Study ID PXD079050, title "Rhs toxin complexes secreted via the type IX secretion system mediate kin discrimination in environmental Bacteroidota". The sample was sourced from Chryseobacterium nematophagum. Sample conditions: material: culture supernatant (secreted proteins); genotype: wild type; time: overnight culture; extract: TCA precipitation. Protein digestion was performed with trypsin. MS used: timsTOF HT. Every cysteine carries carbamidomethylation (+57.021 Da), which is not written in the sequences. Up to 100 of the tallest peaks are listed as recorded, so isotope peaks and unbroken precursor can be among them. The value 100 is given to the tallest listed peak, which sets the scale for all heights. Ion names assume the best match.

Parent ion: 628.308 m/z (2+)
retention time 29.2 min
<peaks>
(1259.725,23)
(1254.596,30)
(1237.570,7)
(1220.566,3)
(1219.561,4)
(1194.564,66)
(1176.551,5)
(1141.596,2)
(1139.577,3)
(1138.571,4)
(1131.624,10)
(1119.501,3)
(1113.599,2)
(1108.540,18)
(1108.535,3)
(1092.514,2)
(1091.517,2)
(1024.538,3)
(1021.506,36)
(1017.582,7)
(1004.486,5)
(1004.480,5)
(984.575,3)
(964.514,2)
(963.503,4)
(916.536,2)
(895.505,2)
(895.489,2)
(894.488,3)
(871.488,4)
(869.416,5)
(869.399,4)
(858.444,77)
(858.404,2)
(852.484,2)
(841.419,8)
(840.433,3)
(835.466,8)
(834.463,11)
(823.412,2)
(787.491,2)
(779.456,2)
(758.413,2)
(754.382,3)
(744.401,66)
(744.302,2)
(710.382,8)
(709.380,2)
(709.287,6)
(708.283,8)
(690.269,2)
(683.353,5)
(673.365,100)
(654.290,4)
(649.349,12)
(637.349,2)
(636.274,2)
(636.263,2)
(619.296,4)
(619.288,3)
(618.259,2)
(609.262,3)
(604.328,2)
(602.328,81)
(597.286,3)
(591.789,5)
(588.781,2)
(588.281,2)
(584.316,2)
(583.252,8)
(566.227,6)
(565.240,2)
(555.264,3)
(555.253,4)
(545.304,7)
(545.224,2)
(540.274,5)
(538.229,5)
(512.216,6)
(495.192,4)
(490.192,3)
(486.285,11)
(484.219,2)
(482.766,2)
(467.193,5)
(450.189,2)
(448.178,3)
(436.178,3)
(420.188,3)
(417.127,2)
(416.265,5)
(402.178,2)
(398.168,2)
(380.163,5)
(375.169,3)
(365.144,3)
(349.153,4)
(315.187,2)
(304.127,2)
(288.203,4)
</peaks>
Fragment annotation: 288.203 -> y2 +IR | 416.265 -> y3 +Q | 545.304 -> y4 +E | 602.328 -> y5 +G | 673.365 -> y6 +A | 744.401 -> y7 +A | 858.444 -> y8 +N | 1021.506 -> y9 +Y | 1108.540 -> y10 +S | 398.168 -> b3 +FSY | 512.216 -> b4 +N | 583.252 -> b5 +A | 654.290 -> b6 +A | 584.316 -> y5-18 | 840.433 -> y8-18 | 841.419 -> y8-17 | 1004.480 -> y9-17 | 1091.517 -> y10-17 | 380.163 -> b3-18 | 495.192 -> b4-17 | 565.240 -> b5-18 | 566.227 -> b5-17 | 636.274 -> b6-18 | 484.219 -> a4 | 555.253 -> a5 | 619.296 -> precursor-18^2 | 349.153 -> internal YNA | 365.144 -> internal SYN | 420.188 -> internal YNAA | 1092.514 -> y10-17 isotope
Potential peptides: {"FSYNAAGEQIR": "confident"}
Modifications: none | Theoretical neutral mass: 1254.5993 Da | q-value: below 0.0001 | Measured neutral mass: 1254.601 Da | Order not fixed by the main ion series: I10-R11